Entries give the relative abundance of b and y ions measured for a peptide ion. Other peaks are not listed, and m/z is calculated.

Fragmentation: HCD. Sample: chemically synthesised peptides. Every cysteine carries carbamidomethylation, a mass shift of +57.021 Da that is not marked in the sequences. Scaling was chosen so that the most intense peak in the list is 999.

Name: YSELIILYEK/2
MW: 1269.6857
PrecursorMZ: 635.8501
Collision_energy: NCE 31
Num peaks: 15
147.113 999 y1
251.103 323 b2
276.155 743 y2
380.145 257 b3
439.219 537 y3
446.281 222 y7++
552.303 396 y4
554.318 57 y9++
665.387 388 y5
719.397 169 b6
778.471 401 y6
891.555 268 y7
1020.598 318 y8
1107.630 280 y9
1124.587 152 b9

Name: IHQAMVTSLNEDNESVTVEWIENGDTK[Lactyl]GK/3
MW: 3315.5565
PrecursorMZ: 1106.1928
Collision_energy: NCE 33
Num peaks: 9
147.113 536 y1
251.150 758 b2
379.209 471 b3
404.250 570 y3
677.346 484 y6
791.389 999 y7
920.432 692 y8
1033.516 700 y9
1348.638 629 y11

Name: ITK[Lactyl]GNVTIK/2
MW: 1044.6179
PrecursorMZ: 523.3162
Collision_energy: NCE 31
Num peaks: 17
147.113 461 y1
215.139 476 b2
260.197 108 y2
361.245 173 y3
393.721 6 b7++
415.255 23 b3
416.250 327 y7++
460.313 28 y4
466.774 699 y8++
472.277 11 b4
574.356 93 y5
586.320 17 b5
631.377 976 y6
685.388 97 b6
786.436 13 b7
831.493 999 y7
932.541 647 y8

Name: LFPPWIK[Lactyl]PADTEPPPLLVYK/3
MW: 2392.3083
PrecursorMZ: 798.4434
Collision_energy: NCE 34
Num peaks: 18
147.113 78 y1
261.160 122 b2
310.176 123 y2
366.736 39 y6++
409.245 36 y3
415.263 283 y7++
463.789 392 y8++
522.329 41 y4
641.345 33 b5
732.465 233 y6
754.429 62 b6
829.518 456 y7
926.571 999 y8
954.545 139 b7
1055.614 35 y9
1156.661 42 y10
1271.688 35 y11
1439.778 57 y13

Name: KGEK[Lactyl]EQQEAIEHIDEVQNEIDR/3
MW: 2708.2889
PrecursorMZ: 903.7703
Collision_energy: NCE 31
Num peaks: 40
175.119 999 y1
186.124 65 b2
202.119 54 y3++
258.145 44 b4++
290.146 105 y2
315.166 121 b3
450.725 18 b7++
515.246 215 b8++
559.260 196 y9++
644.325 50 b5
646.315 140 y5
684.331 189 y11++
740.357 268 b12++
748.852 100 y12++
772.384 84 b6
774.374 530 y6
796.899 151 b13++
805.394 133 y13++
854.413 180 b14++
873.442 96 y7
900.442 57 b7
918.934 120 b15++
969.464 34 y16++
1002.485 79 y8
1029.485 29 b8
1032.498 191 b17++
1089.519 19 b18++
1098.014 36 y18++
1100.522 208 b9
1117.512 437 y9
1198.072 22 y19++
1213.606 135 b10
1230.596 136 y10
1262.594 97 y20++
1268.096 48 b21++
1342.649 359 b11
1367.655 34 y11
1479.707 6 b12
1496.698 57 y12
1680.819 10 y14

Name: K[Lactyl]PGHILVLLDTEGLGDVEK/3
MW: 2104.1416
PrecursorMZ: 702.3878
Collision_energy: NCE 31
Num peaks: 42
147.113 214 y1
246.632 10 b4++
276.155 149 y2
298.176 45 b2
303.174 94 b5++
330.682 25 y6++
355.198 46 b3
359.193 47 y7++
359.716 375 b6++
375.224 154 y3
409.250 431 b7++
465.792 278 b8++
474.238 62 y9++
490.251 110 y4
492.257 166 b4
522.334 75 b9++
547.272 401 y5
579.848 106 b10++
588.293 18 y11++
605.341 229 b5
630.372 65 b11++
660.356 228 y6
694.893 31 b12++
717.378 999 y7
723.404 68 b13++
779.946 12 b14++
817.493 782 b7
846.420 311 y8
865.970 9 b16++
875.983 7 y16++
930.577 475 b8
947.468 339 y9
980.025 17 b18++
1043.661 106 b9
1062.495 418 y10
1158.688 96 b10
1175.579 160 y11
1259.736 13 b11
1288.663 16 y12
1387.731 18 y13
1445.800 6 b13
1615.905 4 b15

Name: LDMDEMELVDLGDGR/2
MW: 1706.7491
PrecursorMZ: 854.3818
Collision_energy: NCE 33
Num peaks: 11
175.119 999 y1
229.118 553 b2
232.140 270 y2
487.251 215 y9++
517.273 244 y5
632.300 167 y6
731.368 223 y7
844.452 248 y8
973.495 313 y9
1233.578 219 y11
1348.605 266 y12

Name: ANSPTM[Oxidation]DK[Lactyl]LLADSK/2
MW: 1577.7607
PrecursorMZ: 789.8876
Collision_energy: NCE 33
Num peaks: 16
147.113 812 y1
186.087 783 b2
234.145 999 y2
273.119 292 b3
349.172 472 y3
420.209 686 y4
533.293 747 y5
646.377 346 y6
653.832 283 y11++
754.369 196 y13++
846.493 330 y7
1046.482 216 b9
1108.555 287 y9
1209.603 366 y10
1230.604 200 b11
1306.656 339 y11

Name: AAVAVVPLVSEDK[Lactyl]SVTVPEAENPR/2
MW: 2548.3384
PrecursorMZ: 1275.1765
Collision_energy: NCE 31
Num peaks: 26
143.081 4 b2
175.119 84 y1
242.150 132 b3
272.172 49 y2
313.187 427 b4
386.215 80 y3
412.255 788 b5
511.324 218 b6
515.257 35 y4
586.294 67 y5
721.461 81 b8
757.378 14 y13++
769.427 9 b15++
812.390 999 y7
820.529 16 b9
911.458 45 y8
1012.506 157 y9
1020.018 24 y18++
1069.552 13 y19++
1111.574 67 y10
1198.606 87 y11
1398.722 31 y12
1513.749 7 y13
1642.792 27 y14
1729.824 80 y15
1828.892 22 y16

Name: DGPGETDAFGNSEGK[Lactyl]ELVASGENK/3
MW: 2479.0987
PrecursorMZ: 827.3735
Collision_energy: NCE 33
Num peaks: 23
147.113 133 y1
261.156 265 y2
270.108 39 b3
327.130 68 b4
390.198 45 y3
447.220 278 y4
456.173 119 b5
534.252 654 y5
557.220 64 b6
605.289 999 y6
672.247 80 b7
704.357 647 y7
743.284 155 b8
817.441 391 y8
890.353 177 b9
946.484 436 y9
947.374 46 b10
1061.417 47 b11
1146.600 71 y10
1203.622 221 y11
1332.664 84 y12
1334.513 82 b14
1663.672 47 b16

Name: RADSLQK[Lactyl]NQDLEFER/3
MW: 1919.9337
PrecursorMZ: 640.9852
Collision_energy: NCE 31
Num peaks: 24
175.119 999 y1
226.119 53 y3++
304.162 57 y2
343.172 63 b3
347.182 61 y5++
430.204 108 b4
436.235 114 b7++
451.230 204 y3
543.289 196 b5
557.286 53 b9++
580.273 136 y4
671.341 371 b11++
671.347 371 b6
693.357 260 y5
746.376 29 y11++
808.384 165 y6
809.397 113 b13++
871.463 127 b7
936.442 65 y7
985.506 69 b8
1050.485 72 y8
1228.592 13 b10
1250.601 33 y9
1470.718 12 b12

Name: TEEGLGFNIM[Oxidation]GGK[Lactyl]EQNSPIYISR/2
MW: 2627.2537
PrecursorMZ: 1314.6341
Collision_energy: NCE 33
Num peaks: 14
175.119 324 y1
231.098 222 b2
262.151 573 y2
375.235 393 y3
417.162 197 b4
538.298 501 y4
748.435 759 y6
835.467 379 y7
949.510 395 y8
1077.569 390 y9
1206.611 520 y10
1463.749 252 y12
1520.770 999 y13
1667.806 187 y14